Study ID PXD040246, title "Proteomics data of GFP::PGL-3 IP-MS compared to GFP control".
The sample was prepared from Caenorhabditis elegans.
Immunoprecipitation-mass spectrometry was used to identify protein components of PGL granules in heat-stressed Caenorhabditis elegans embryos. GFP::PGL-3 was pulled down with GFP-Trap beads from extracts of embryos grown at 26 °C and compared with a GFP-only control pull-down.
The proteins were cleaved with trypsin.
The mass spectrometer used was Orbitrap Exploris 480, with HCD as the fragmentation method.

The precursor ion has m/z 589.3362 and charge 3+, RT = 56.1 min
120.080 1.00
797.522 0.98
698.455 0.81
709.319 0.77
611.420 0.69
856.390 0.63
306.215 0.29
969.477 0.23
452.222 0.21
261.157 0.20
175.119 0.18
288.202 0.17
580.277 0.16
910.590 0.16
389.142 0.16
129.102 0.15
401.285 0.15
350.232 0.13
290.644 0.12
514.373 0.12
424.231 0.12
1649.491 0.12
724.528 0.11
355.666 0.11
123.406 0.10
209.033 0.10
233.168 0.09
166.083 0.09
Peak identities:
175.119	y1
288.202	y2
401.285	y3
514.373	y4
611.420	y5
306.215	y5²⁺
698.455	y6
797.522	y7
910.590	y8
452.222	b4
580.277	b5
290.644	b5²⁺
709.319	b6
856.390	b7
969.477	b8
424.231	a4
261.157	FI internal
120.080	imm. F
Likeliest peptide: HSNIQEFIVSPILLR [very high]
Modified residues: none
Formula: C81H132N22O22
Precursor mass error: -1.1 ppm
Intensity explained: 86%
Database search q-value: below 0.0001
Protein: Double-strand break repair protein mre-11 (mre-11, Q23255)
Taxon: Caenorhabditis elegans
Precursor neutral mass: 1764.987 Da